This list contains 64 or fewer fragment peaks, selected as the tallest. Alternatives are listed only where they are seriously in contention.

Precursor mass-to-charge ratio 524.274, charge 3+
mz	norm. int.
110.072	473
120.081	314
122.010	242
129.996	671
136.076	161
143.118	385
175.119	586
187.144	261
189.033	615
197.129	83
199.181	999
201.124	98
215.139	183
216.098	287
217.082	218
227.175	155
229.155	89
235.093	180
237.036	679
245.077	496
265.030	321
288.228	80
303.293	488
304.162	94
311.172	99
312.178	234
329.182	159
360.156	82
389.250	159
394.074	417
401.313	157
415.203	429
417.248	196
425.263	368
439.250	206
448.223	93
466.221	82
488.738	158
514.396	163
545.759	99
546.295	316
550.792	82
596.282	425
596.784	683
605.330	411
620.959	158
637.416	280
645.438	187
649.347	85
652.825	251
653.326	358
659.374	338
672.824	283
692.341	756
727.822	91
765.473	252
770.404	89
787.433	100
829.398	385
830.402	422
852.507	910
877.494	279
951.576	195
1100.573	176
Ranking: {"LIDEC(+45.99)VSQIVLHR": "99%"}
PTMs: methylthio (MMTS) blocking on C5
Theoretical neutral mass: 1569.8007 Da
Share of listed intensity explained: 30%
Protein's organism: Mus musculus
Neutral mass: 1569.800 Da
What each peak is:
110.072: H immonium
175.119: y1
199.181: a2
227.175: b2
311.172: int(SQI-H2O)
312.178: y2
329.182: int(SQI)
394.074: int(DEC(+45.99))
425.263: y3
550.792: y9²⁺
637.416: y5
672.824: y11²⁺
765.473: y6
852.507: y7
951.576: y8
1100.573: y9

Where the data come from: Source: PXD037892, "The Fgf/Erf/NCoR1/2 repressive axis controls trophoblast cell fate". Species: Mus musculus. The sample: strain: TSGFP trophoblast stem cell line; material: trophoblast stem cells; genotype: Tbl1x-3xFlag overexpression; treatment: PD0325901; dose: 3 µM; extract: anti-FLAG co-immunoprecipitation of nuclear extract, on-bead digest; method: Q Exactive HF. Cleavage enzyme: trypsin. Fragmentation = HCD.